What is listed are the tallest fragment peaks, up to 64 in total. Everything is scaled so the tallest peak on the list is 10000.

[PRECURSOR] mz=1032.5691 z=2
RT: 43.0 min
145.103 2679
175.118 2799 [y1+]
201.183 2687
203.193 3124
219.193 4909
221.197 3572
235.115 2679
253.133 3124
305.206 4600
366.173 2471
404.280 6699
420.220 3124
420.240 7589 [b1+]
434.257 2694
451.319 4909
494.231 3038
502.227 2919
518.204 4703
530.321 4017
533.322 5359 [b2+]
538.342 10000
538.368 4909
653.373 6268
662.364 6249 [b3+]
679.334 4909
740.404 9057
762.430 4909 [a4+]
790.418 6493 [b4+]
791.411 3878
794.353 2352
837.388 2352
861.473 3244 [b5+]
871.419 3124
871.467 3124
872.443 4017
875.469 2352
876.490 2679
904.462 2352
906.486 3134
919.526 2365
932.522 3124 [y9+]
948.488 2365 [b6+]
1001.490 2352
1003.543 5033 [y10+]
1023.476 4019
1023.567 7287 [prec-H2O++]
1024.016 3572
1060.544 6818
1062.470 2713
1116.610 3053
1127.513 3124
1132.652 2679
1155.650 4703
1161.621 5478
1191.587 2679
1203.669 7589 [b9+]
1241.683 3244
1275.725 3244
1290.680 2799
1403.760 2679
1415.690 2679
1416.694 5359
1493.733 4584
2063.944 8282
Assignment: [iTRAQ8plex]-DIEQASLAAVSQSLATR (near certain)
PTMs: an iTRAQ 8-plex tag on the N-terminus
Elemental formula: C80[13C]7H150N25[15N]O31
Error: +3.4 ppm
Share of listed intensity explained: 23%
Bonds covered: 10 of 16
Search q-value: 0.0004
Protein match: Talin 2 (TLN2, A0ABI7ZL41)
Residues: 1676-1692
Protein's organism: Felis catus
Order not fixed by the main ion series: V10-T16

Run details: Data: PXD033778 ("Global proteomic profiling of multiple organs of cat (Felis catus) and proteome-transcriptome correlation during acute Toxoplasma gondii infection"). Biological source: Felis catus. The sample: time: 7 days post-infection. The enzyme used for digestion was trypsin. The instrument was TripleTOF 5600.